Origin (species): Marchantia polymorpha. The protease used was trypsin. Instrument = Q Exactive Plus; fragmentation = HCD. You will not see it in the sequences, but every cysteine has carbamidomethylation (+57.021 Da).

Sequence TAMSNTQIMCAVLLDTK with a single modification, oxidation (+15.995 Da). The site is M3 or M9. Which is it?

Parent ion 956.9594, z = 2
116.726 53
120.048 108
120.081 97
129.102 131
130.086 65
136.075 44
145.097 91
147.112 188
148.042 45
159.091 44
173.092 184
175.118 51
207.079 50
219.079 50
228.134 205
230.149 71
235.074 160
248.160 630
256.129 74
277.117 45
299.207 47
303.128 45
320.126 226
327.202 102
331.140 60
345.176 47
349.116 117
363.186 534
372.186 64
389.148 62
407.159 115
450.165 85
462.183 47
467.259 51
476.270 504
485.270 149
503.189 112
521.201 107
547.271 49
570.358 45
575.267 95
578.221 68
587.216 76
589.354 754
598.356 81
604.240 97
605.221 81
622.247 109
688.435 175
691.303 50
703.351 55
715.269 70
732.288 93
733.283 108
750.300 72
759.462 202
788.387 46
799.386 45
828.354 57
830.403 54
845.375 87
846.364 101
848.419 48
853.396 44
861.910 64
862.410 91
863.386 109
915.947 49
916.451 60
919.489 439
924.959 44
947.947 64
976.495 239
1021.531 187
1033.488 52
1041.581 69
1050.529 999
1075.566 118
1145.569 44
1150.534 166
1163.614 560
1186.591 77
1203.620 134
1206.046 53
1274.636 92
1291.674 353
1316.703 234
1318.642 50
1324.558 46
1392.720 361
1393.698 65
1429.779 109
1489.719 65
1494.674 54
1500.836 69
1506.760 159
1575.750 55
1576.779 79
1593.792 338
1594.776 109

The modification resides on M3; written in full, TAM[Oxidation]SNTQIMCAVLLDTK. y9+ at 1050.529, y10+ at 1163.614 and y12+ at 1392.720 will fit M3 but will not fit M9.

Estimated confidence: 99%
Peak labels: 147.112 = y1+; 248.160 = y2+; 363.186 = y3+; 476.270 = y4+; 589.354 = y5+; 759.462 = y7+; 919.489 = y8+; 1050.529 = y9+; 1163.614 = y10+; 1291.674 = y11+; 1392.720 = y12+; 1506.760 = y13+; 1593.792 = y14+; 173.092 = b2+; 320.126 = b3+; 407.159 = b4+; 521.201 = b5+; 622.247 = b6+; 750.300 = b7+; 863.386 = b8+; 1324.558 = b12+; 129.102 = y1-H2O+; 130.086 = y1-NH3+; 230.149 = y2-H2O+; 345.176 = y3-H2O+; 1274.636 = y11-NH3+; 1576.779 = y14-NH3+; 788.387 = y14-H2O++; 861.910 = y15-H2O++; 862.410 = y15-NH3++; 256.129 = b3-CH4SO+; 389.148 = b4-H2O+; 503.189 = b5-H2O+; 604.240 = b6-H2O+; 605.221 = b6-NH3+; 733.283 = b7-NH3+; 799.386 = b8-CH4SO+; 845.375 = b8-H2O+; 846.364 = b8-NH3+; 145.097 = a2+; 924.959 = p-CH4SO++; 947.947 = p-H2O++; 207.079 = M[Oxidation]S-CO internal; 219.079 = AM[Oxidation] internal; 235.074 = M[Oxidation]S internal; 303.128 = SNT internal; 331.140 = CAV internal; 349.116 = M[Oxidation]SN internal; 450.165 = M[Oxidation]SNT internal; 462.183 = MCAV internal
Probably co-isolated: LSGGVAIIQVGAQTETELK, charge 2, m/z 957.53; its peaks: 485.270 = b6+; 598.356 = b7+; 976.495 = y9+; 1075.566 = y10+; 1203.620 = y11+; 1316.703 = y12+; 1429.779 = y13+